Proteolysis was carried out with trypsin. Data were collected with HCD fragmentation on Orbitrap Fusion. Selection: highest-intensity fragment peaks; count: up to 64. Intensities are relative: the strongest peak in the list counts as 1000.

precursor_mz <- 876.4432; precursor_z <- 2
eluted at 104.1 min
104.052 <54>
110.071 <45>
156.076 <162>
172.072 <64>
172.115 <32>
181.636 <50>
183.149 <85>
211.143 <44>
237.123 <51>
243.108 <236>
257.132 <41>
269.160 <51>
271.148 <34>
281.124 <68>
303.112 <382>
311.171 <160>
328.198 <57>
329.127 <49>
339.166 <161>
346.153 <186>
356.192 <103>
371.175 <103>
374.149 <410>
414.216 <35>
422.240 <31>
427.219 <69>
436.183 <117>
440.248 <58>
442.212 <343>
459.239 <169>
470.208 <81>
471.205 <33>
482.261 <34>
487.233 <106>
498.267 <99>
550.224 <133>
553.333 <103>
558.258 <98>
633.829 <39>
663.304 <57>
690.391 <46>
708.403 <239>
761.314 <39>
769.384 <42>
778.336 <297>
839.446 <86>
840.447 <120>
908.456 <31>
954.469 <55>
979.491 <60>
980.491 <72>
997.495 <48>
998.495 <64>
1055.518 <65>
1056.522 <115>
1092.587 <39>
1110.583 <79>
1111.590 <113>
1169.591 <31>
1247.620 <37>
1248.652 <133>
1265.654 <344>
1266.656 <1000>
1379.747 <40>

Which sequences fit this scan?
MGNALPLTDMPLGTAIH
Confidence: confident, 99%
Runners-up: none close

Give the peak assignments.
immonium M 104.052, immonium H 110.071, y1 156.076, internal GNA 243.108, y2 269.160, b3 303.112, a4 346.153, internal GNAL 356.192, b4 374.149, internal PLTD 427.219, internal PLGTA 440.248, a5 459.239, b5-17 470.208, b5 487.233, y5 498.267, internal PLGTAI 553.333, internal PLTDM 558.258, y7-18 690.391, y7 708.403, y8 839.446, y9 954.469, y10 1055.518, y12 1265.654

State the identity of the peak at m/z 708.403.
m/z 708.403 is labelled y7, which refers to the last 7 residues (PLGTAIH), charge 1+.

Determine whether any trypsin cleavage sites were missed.
No missed cleavages.

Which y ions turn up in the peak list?
y1, y2, y5, y7, y8, y9, y10 and y12.